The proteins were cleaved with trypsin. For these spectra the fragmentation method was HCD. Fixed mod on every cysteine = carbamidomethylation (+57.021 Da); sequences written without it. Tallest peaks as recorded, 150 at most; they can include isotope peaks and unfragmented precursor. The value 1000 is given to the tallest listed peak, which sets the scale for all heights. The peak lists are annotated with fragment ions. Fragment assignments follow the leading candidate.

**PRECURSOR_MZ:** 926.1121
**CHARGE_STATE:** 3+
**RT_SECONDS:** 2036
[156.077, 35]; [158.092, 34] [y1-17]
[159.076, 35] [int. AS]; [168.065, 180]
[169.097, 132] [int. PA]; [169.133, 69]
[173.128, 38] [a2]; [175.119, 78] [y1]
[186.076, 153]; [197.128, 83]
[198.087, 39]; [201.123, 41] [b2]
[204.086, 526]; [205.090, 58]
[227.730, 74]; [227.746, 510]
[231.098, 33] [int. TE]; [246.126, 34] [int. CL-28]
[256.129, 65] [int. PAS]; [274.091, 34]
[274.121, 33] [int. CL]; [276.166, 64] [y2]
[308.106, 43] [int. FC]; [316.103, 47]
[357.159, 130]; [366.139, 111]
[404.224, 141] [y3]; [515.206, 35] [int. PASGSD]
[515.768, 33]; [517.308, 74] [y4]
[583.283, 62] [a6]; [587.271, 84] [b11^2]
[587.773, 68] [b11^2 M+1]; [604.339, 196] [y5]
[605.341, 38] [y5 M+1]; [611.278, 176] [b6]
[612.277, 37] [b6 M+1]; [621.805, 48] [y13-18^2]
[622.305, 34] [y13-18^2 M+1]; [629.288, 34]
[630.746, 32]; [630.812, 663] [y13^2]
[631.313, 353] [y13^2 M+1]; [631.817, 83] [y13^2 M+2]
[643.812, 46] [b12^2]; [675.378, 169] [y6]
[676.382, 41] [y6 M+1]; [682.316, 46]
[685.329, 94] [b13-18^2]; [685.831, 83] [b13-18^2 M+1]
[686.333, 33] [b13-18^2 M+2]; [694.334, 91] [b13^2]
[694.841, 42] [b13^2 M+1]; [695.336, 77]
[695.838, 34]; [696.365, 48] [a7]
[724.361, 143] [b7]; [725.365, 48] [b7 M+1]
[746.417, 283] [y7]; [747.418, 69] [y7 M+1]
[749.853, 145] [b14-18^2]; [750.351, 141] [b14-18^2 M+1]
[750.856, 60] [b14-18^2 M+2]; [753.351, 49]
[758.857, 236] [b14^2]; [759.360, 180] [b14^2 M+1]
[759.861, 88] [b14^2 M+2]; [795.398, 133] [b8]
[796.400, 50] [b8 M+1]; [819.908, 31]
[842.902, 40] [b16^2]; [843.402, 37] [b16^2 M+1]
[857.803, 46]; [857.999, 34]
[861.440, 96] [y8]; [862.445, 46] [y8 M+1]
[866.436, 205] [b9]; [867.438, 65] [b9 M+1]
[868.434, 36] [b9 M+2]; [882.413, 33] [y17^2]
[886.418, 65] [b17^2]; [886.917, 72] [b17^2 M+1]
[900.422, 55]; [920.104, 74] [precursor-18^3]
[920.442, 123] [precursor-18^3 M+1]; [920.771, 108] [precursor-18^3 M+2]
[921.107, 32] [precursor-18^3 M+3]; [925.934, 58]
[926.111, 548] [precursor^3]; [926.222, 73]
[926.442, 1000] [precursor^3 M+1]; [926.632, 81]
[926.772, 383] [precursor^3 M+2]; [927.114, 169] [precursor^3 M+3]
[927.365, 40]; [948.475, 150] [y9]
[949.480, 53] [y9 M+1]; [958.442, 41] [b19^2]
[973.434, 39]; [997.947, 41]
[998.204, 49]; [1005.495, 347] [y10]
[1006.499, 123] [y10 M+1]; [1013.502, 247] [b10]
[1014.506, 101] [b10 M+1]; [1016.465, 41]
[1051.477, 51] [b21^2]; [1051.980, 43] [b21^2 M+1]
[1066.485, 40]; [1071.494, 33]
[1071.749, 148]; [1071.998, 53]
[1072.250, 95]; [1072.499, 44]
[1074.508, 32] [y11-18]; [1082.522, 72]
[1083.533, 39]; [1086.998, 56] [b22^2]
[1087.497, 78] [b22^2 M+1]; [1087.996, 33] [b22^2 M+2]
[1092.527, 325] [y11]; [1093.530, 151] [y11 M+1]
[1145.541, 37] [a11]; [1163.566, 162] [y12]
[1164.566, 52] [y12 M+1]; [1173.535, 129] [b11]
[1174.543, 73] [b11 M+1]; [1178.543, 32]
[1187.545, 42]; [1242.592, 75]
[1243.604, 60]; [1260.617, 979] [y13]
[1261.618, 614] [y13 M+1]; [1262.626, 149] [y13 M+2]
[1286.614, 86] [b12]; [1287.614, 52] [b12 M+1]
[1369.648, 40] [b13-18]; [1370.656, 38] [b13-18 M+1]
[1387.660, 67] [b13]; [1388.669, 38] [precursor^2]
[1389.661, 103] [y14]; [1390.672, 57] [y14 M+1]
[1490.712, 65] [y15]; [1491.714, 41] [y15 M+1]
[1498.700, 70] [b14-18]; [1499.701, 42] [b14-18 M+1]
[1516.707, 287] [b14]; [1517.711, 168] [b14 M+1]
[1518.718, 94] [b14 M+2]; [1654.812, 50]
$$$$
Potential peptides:
- LSSGEHIAAFCLTEPASGSDAASIQTR (99%)
Theoretical neutral mass: 2775.3134 Da
Error: +0.4 ppm
Intensity explained: 78%
Backbone bonds with an ion: 22 of 26
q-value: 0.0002